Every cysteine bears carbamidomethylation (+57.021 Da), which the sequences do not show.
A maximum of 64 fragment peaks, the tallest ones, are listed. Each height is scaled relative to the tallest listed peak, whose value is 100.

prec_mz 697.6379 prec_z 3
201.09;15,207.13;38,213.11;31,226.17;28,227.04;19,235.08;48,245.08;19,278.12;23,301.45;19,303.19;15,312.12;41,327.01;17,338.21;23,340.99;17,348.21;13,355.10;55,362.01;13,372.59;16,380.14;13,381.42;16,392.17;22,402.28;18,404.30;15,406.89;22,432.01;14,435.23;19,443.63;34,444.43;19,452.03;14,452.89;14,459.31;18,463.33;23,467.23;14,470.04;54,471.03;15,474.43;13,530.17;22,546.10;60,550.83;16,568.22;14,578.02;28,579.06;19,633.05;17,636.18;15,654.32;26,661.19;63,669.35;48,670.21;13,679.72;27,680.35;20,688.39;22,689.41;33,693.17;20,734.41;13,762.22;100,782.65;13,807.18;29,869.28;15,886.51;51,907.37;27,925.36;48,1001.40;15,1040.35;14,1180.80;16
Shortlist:
1. YAISTSGNSDSSNGGDSVNMK (0.99)
Cleavages seen: 10 of 20; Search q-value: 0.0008; Residues whose order the peaks leave open: Y1-A2, T5-S6, N8-N13, S17-V18, M20-K21
Assigned peaks:
235.08: b2
312.12: b6^2+
207.13: a2
807.18: y8
578.02: y5
907.37: b19^2+
278.12: y2
392.17: y3
693.17: y6
680.35: b7
435.23: b4
404.30: y8^2+
348.21: b3

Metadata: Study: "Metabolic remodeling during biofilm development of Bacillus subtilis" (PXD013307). The origin of the sample is Bacillus subtilis subsp. subtilis NCIB 3610 = ATCC 6051 = DSM 10. Experimental condition: strain: NCIB 3610; material: pellicle biofilm cells; time: 32 h. The sample was digested using trypsin. Note that fragmentation was by HCD. MS2 resolution: low (0.5 m/z tolerance).